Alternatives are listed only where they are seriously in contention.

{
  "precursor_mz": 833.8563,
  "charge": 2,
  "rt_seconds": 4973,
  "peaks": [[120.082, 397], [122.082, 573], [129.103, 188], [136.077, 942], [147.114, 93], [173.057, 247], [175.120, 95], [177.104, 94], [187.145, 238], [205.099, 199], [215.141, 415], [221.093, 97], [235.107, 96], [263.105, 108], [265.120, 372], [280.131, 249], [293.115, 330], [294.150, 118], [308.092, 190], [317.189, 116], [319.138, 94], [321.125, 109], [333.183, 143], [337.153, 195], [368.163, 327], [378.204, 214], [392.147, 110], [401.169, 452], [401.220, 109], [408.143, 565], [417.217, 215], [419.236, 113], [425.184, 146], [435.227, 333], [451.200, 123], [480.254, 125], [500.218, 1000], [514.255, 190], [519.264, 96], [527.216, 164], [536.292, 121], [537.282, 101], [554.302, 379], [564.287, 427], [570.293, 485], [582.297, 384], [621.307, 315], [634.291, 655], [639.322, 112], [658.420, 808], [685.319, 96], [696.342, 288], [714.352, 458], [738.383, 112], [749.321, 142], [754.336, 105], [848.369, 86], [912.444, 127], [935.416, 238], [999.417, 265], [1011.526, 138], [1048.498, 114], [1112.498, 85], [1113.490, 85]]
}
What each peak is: y1 +K 147.114, y2 +M[Oxidation] 294.150, y5 +PNE 634.291, y6 +D 749.321, y8 +SY 999.417, y9 +L 1112.498, b2 +YE 293.115, b3 +D 408.143, y1-H2O 129.103, y5-CH4SO 570.293, y6-CH4SO 685.319, y8-CH4SO 935.416, y9-CH4SO 1048.498, a2 265.120, int EDF 392.147, imm F 120.082, imm Y 136.077
Candidates: {"YEDFLSYDPNEM[Oxidation]K": "99%"}
Modifications: oxidation on M12
Molecular formula: C74H103N15O27S
Theoretical neutral mass: 1665.6869 Da
Precursor error: +6.7 ppm
Bond coverage: 8 of 12
Stretches of unproven order: Y1-E2, S6-Y7, P9-E11

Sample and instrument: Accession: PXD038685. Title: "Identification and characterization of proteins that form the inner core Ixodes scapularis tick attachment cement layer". The study's record names Ixodes scapularis and Oryctolagus cuniculus. Protease for the digest: trypsin. For these measurements the instrument was Q Exactive HF.